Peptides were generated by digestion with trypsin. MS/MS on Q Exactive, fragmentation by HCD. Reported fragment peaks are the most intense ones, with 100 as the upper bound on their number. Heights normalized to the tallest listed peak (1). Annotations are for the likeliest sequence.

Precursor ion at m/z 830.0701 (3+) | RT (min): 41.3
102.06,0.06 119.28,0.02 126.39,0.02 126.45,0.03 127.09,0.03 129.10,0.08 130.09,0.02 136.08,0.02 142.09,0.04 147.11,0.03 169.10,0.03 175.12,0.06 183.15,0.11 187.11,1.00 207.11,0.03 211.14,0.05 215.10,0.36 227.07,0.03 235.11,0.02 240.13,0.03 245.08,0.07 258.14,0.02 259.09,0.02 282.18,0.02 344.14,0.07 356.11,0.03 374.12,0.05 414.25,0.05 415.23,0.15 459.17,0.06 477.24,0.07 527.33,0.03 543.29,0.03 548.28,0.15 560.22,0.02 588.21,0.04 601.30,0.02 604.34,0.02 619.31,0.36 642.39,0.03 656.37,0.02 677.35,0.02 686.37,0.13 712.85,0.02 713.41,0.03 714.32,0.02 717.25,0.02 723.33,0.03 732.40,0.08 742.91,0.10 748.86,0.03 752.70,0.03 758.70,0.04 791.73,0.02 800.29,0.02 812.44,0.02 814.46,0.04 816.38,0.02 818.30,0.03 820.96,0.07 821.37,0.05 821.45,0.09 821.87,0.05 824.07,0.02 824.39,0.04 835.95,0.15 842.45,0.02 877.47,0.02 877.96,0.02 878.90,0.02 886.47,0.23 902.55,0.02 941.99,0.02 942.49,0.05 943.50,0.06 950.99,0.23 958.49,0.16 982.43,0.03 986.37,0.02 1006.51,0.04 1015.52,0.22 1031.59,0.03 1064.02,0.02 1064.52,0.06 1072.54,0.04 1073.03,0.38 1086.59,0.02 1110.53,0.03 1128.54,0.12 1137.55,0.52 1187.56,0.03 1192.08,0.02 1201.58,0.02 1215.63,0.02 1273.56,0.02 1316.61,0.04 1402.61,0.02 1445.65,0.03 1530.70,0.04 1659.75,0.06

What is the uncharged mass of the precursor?
2487.188 Da, which is the difference m/z − 1.00728 multiplied by 3.

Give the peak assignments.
{"y1": 175.12, "y4": 477.24, "y5": 548.28, "y6": 619.31, "y7": 732.40, "y8++": 415.23, "y9": 958.49, "y10": 1086.59, "y11": 1215.63, "y12++": 686.37, "y13++": 742.91, "y14++": 835.95, "y15++": 886.47, "y16++": 950.99, "y17++": 1015.52, "y18++": 1073.03, "y19++": 1137.55, "y19+++": 758.70, "y20+++": 791.73, "b2": 215.10, "b3": 344.14, "b4": 459.17, "b5": 588.21, "b6": 717.25, "b7": 818.30, "b10": 1273.56, "b11": 1402.61, "b12": 1530.70, "b13": 1659.75, "b14++": 878.90, "y6-H2O": 601.30, "y15-H2O++": 877.47, "y15-NH3++": 877.96, "y16-H2O++": 941.99, "y16-NH3++": 942.49, "y17-H2O++": 1006.51, "y18-H2O++": 1064.02, "y18-NH3++": 1064.52, "y19-H2O++": 1128.54, "b7-H2O": 800.29, "b8-H2O": 986.37, "b13-H2O++": 821.37, "a2": 187.11, "a5": 560.22, "parent-H2O+++": 824.07, "parent-NH3+++": 824.39, "int(PI-CO)": 183.15, "int(PI)": 211.14, "int(ED-H2O)": 227.07, "int(EK-H2O)": 240.13, "int(ED)": 245.08, "int(EK)": 258.14, "int(EE)": 259.09, "int(PIA)": 282.18, "int(EDE-H2O)": 356.11, "int(EDE)": 374.12, "int(REK)": 414.25, "int(IREK)": 527.33, "int(REKE)": 543.29, "immonium E": 102.06, "b13-H2O++ 13C": 821.87}

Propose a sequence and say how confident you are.
* DVEDEETWIREKEPIAASTNR, 99%